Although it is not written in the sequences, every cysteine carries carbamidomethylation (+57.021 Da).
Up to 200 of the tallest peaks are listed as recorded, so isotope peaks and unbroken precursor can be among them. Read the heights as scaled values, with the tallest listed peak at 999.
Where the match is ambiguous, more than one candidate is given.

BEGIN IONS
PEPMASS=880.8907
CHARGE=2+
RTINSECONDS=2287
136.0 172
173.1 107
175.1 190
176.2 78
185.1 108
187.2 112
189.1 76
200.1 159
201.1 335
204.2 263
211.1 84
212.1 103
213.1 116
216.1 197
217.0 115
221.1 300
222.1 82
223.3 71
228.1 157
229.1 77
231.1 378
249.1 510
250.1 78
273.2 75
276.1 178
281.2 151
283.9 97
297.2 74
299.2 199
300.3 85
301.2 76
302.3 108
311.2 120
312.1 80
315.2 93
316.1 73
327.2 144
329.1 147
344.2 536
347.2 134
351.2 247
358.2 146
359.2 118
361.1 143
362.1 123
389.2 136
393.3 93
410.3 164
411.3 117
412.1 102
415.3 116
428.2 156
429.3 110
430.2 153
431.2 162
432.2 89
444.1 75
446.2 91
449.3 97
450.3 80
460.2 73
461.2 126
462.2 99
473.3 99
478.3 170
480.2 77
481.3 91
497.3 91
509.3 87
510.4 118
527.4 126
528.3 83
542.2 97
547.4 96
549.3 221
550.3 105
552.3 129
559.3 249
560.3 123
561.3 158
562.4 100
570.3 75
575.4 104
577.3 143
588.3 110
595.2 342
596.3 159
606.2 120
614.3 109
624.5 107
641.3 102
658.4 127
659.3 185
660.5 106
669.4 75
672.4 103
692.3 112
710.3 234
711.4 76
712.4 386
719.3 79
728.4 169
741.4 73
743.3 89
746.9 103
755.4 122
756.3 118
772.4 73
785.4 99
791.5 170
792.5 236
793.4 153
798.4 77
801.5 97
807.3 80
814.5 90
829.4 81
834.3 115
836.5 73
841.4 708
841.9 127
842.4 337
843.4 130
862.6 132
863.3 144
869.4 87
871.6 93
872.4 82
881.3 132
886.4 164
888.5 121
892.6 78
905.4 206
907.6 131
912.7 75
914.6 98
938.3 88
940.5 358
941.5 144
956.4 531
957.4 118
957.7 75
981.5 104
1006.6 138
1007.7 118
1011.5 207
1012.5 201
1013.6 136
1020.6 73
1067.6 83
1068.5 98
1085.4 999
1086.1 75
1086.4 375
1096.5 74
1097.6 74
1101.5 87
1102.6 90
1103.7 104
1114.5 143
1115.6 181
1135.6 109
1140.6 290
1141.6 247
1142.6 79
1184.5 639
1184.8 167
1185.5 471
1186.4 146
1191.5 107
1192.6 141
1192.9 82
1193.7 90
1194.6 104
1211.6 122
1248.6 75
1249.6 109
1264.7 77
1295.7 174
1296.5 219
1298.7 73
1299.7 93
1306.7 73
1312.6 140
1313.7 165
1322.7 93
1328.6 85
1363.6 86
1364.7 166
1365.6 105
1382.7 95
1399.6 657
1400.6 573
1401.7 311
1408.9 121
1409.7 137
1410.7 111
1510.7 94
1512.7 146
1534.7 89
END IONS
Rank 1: FTISQVEDMDDEFGK
Certainty: very strong, 99%
Competing matches: n/a
Mods: none | Theoretical neutral mass: 1759.7611 Da | Matched intensity: 30% | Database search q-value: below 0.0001 | Species: Nitrosopumilus maritimus | Neutral mass: 1759.767 Da
Labelled peaks: 187.2 = y_2-NH3, 204.2 = y_2, 221.1 = a_2, 231.1 = b_2-H2O, 249.1 = b_2, 344.2 = b_3-H2O, 351.2 = y_3, 431.2 = b_4-H2O, 449.3 = b_4, 480.2 = y_4, 559.3 = b_5-H2O, 577.3 = b_5, 595.2 = y_5, 596.3 = y_5 isotope, 658.4 = b_6-H2O, 659.3 = b_6-NH3, 692.3 = y_6-H2O, 710.3 = y_6, 711.4 = y_6 isotope, 798.4 = y_14-H2O++, 807.3 = y_14++, 841.4 = y_7, 938.3 = y_8-H2O, 956.4 = y_8, 957.4 = y_8 isotope, 1085.4 = y_9, 1184.5 = y_10, 1312.6 = y_11, 1399.6 = y_12, 1400.6 = y_12 isotope, 1512.7 = y_13

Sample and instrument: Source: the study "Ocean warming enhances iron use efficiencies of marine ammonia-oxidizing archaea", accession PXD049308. The sample was taken from Nitrosopumilus maritimus SCM1. Conditions of this sample: strain: SCM1; material: whole cells; medium: trace metal clean medium with 1 mM ammonia. Protease used: trypsin. Spectra from Orbitrap Fusion. Fragments were measured at unit resolution, so match them within 0.5 m/z.